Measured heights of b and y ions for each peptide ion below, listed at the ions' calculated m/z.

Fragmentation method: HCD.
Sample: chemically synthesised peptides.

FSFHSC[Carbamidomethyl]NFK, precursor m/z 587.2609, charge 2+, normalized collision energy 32
655.287 | 100 "y5"
396.677 | 78 "y6(2+)"
792.346 | 64 "y6"
470.211 | 42 "y7(2+)"
147.113 | 39 "y1"
513.727 | 37 "y8(2+)"
939.414 | 27 "y7"
235.108 | 24 "b2"
568.255 | 20 "y4"
880.341 | 17 "b7"
294.181 | 15 "y2"
1026.446 | 14 "y8"
519.235 | 12 "b4"
1027.409 | 9 "b8"
408.224 | 8 "y3"
606.267 | 3 "b5"
766.298 | 3 "b6"

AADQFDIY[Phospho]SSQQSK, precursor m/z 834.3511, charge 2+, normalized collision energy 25
1135.467 | 100 "y9"
907.356 | 69 "y7"
1282.535 | 41 "y10"
664.326 | 32 "y6"
1020.440 | 26 "y8"
705.800 | 20 "y11(2+)"
258.108 | 12 "b3"
533.235 | 11 "b5"
648.262 | 10 "b6"
577.294 | 9 "y5"
147.113 | 8 "y1"
386.167 | 8 "b4"
761.346 | 8 "b7"
641.771 | 7 "y10(2+)"

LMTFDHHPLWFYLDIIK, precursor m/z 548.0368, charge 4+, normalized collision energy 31
601.392 | 100 "y5"
488.308 | 99 "y4"
713.342 | 90 "b11(2+)"
639.808 | 69 "b10(2+)"
764.455 | 63 "y6"
546.768 | 54 "b9(2+)"
260.197 | 49 "y2"
147.113 | 35 "y1"
882.393 | 30 "b7"
373.281 | 27 "y3"
245.132 | 22 "b2"
911.524 | 17 "y7"
1092.530 | 15 "b9"
794.874 | 10 "b12(2+)"
490.226 | 9 "b8(2+)"
979.445 | 7 "b8"
301.200 | 3 "y5(2+)"
346.180 | 3 "b3"
382.731 | 3 "y6(2+)"
745.334 | 3 "b6"
1097.603 | 3 "y8"
1278.609 | 3 "b10"
608.275 | 2 "b5"
1307.740 | 2 "y10"